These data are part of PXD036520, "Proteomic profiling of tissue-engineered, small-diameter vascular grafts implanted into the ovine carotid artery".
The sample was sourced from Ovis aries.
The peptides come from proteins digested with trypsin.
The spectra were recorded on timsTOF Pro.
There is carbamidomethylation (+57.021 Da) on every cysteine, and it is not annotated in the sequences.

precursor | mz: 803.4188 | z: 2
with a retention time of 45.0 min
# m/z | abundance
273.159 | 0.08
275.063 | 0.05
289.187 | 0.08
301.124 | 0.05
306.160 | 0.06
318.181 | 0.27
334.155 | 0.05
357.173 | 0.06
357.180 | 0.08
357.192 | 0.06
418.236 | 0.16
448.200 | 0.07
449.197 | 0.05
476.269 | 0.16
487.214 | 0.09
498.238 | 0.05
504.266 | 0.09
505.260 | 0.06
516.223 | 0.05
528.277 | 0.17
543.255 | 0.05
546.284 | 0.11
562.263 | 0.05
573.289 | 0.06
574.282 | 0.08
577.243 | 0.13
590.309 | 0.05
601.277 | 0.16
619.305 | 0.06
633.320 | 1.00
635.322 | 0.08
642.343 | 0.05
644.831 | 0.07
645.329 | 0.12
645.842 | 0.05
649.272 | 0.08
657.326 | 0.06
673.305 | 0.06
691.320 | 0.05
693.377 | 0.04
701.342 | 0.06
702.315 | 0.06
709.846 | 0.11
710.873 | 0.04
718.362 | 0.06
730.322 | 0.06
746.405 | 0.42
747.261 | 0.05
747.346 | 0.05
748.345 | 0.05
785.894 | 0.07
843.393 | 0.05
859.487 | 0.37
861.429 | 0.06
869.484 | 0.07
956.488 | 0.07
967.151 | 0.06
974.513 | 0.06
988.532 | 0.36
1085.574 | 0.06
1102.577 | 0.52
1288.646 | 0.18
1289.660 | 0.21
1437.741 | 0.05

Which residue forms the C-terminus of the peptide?
Lysine, written K.

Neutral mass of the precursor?
1604.823 Da = 2 × (m/z − 1.00728).

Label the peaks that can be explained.
289.187 = y3 | 306.160 = internal FW-CO | 318.181 = b3 | 334.155 = internal FW | 448.200 = internal FWN | 476.269 = a4 | 504.266 = b4 | 528.277 = y5-H2O | 543.255 = internal WNEL | 546.284 = y5 | 577.243 = internal FWNE | 601.277 = b5-NH3 | 633.320 = y6 | 644.831 = y11²⁺ | 709.846 = y12-NH3²⁺ | 718.362 = y12²⁺ | 730.322 = b6-NH3 | 746.405 = y7 | 747.346 = b6 | 859.487 = y8 | 956.488 = b8-NH3 | 988.532 = y9 | 1102.577 = y10 | 1288.646 = y11 | 1289.660 = y11 M+1

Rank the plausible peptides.
VAFWNELLSQEAAK (prob. 99%)